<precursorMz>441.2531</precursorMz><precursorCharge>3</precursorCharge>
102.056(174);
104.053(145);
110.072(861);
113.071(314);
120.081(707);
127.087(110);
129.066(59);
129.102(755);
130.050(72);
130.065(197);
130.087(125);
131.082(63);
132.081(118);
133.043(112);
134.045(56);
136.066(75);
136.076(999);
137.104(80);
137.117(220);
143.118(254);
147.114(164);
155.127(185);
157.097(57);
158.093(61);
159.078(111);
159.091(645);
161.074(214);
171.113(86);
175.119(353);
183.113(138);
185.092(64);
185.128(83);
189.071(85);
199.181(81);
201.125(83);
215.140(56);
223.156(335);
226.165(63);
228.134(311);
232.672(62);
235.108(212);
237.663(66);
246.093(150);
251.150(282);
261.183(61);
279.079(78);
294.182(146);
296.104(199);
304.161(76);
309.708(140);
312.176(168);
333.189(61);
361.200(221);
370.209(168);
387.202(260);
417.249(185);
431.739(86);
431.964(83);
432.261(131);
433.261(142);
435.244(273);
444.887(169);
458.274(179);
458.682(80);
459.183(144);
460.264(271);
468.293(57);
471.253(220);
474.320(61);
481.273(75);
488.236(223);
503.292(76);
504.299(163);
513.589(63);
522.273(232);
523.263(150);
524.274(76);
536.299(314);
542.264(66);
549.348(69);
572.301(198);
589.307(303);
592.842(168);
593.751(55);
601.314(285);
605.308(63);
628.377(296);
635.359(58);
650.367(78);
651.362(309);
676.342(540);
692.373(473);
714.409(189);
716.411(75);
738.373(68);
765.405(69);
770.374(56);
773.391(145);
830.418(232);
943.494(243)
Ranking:
1) HIKLGPSEVWR (confidence 99%)
Molecular formula: C61H96N18O15 | Intensity explained: 33% | Bond coverage: 10 of 10 | Source protein: Synemin (SYNM, O15061) | Location: 1126-1136 | Protein's organism: Homo sapiens | Neutral mass: 1320.737 Da
Marked peaks: 110.072 imm H, 159.091 imm W, 676.342 y5, 175.119 y1, 223.156 a2, 536.299 y9++, 589.307 y4, 251.150 b2, 435.244 precursor-H2O+++, 460.264 y3, 387.202 y6++, 943.494 y8, 830.418 y7, 361.200 y2, 102.056 imm E, 592.842 y10++, 773.391 y6, 431.739 b8++, 716.411 b7-NH3, 481.273 b9++, 549.348 b5, 237.663 b4-H2O++, 474.320 b4-H2O, 158.093 y1-NH3

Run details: Sample source (organism): Homo sapiens. Experimental condition: material: FFPE prostate tissue; extract: whole cell protein extract; method: super-SILAC spike-in, SAX fractionation, Q Exactive. Peptides were produced with trypsin as the protease. Fragmentation by HCD.